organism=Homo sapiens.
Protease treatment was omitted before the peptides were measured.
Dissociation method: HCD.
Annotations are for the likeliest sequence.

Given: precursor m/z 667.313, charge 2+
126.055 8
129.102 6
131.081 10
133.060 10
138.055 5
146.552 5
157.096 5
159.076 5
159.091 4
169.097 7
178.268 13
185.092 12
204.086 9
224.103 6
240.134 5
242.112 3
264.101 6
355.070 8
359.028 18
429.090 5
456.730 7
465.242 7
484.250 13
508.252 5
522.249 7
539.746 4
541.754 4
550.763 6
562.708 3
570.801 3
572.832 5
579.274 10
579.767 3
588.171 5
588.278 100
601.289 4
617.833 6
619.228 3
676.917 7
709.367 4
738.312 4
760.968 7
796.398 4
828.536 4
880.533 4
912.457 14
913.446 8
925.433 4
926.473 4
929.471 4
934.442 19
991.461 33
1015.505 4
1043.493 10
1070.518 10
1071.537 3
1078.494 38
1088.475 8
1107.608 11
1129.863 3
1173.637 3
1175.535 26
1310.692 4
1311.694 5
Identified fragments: y_2 +GG (133.06); y_3 +M (264.10); y_8 (738.31); y_10 +PV (934.44); y_11 +G (991.46); y_12 +S (1078.49); y_12++ (539.75); y_13 +P (1175.54); y_13++ (588.28); b_2 +SA (159.08); b_10 (926.47); b_12 +SG (1070.52); b_13++ +M (601.29); y_13-H2O++ (579.27); y_13-NH3++ (579.77); a_2 (131.08); internal PS-CO (157.10); internal AP (169.10); internal PS (185.09); internal PSG-H2O (224.10); internal PSG (242.11)
Assignment: SAPSGPVRSSSGMGG
Assignment confidence: 0.99
Modified residues: none; Calculated monoisotopic mass: 1332.6092 Da; Explained intensity: 54%; Bonds covered: 8 of 14; From protein: RNA-binding motif protein, X chromosome (RBMX, P38159); Species: Homo sapiens; Precursor neutral mass: 1332.611 Da; Order taken from the database: S1-A2, P6-V7, R8-S10, S11-G12